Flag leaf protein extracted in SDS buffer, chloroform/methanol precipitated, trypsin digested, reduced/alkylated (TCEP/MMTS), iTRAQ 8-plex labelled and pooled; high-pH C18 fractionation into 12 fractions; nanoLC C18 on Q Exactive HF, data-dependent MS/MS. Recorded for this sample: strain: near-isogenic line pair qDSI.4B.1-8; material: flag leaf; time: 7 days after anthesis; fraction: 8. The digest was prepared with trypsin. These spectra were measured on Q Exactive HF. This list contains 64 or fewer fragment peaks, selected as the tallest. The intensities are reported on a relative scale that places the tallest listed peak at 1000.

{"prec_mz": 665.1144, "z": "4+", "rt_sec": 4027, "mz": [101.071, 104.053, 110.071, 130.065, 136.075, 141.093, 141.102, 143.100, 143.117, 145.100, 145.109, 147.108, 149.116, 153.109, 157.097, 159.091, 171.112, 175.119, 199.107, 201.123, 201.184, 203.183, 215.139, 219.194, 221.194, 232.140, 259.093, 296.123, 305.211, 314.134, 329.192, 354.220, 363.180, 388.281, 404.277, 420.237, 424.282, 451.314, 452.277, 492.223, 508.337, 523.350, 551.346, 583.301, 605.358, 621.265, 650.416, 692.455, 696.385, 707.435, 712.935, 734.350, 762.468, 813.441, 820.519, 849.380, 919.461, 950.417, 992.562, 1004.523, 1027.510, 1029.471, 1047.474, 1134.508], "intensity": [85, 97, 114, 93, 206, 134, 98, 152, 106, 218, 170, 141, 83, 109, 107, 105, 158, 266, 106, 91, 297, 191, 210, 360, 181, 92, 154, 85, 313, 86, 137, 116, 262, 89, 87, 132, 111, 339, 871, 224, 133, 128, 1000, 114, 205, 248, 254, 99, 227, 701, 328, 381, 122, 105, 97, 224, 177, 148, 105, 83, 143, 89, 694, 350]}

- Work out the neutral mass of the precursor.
  From (m/z − 1.00728) × 4 we get 2656.428 Da.

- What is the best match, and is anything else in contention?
  [+304.2054]-FVVGLGDK[+304.2054]VSPTDIEEGMR [99%]

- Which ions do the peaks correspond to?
  104.053 (imm M) | 143.117 (int. GL-CO) | 157.097 (int. VG) | 171.112 (int. GL) | 175.119 (y1) | 199.107 (int. PT) | 259.093 (int. EE) | 296.123 (int. PTD-H2O) | 305.211 (cleaved tag) | 314.134 (int. PTD) | 363.180 (y3) | 424.282 (a1) | 452.277 (b1) | 492.223 (y4) | 523.350 (a2) | 551.346 (b2) | 605.358 (int. GDK[+304.2054]) | 621.265 (y5) | 650.416 (b3) | 707.435 (b4) | 712.935 (b8(2+)) | 734.350 (y6) | 762.468 (b9(2+)) | 820.519 (b5) | 849.380 (y7) | 919.461 (y14(2+)) | 950.417 (y8) | 992.562 (b7) | 1004.523 (y16(2+)) | 1029.471 (y9-H2O) | 1047.474 (y9) | 1134.508 (y10)

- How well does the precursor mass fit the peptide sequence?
  Calc. m/z 665.1162, error -2.7 ppm.